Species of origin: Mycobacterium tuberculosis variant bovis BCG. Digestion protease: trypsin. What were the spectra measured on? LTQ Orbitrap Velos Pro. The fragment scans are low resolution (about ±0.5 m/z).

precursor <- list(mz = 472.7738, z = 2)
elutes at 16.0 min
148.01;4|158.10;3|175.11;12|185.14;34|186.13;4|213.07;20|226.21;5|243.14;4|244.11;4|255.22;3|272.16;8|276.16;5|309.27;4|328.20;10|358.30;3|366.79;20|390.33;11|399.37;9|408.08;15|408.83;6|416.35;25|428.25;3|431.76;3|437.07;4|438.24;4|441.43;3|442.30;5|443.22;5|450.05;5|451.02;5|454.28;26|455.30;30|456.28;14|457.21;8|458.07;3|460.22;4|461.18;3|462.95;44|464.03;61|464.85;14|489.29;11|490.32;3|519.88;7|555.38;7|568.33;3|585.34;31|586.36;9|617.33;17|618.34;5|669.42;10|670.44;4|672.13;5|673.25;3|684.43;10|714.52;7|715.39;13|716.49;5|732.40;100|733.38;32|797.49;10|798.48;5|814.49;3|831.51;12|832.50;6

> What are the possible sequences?
IVDKVNKE - confident

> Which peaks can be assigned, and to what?
732.40 y6, 464.03 parent-H2O 2+, 185.14 a2, 733.38 y6 isotope, 416.35 y7 2+, 213.07 b2, 366.79 y6 2+, 617.33 y5, 715.39 y6-NH3, 831.51 y7, 390.33 y3, 489.29 y4, 669.42 b6, 328.20 b3, 797.49 b7, 399.37 b7 2+, 555.38 b5, 832.50 y7 isotope, 798.48 b7 isotope, 716.49 y6-NH3 isotope, 618.34 y5 isotope, 276.16 y2, 148.01 y1, 309.27 y5 2+, 670.44 b6 isotope, 814.49 y7-NH3, 428.25 a4, 490.32 y4 isotope

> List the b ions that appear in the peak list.
b2, b3, b5, b6 and b7.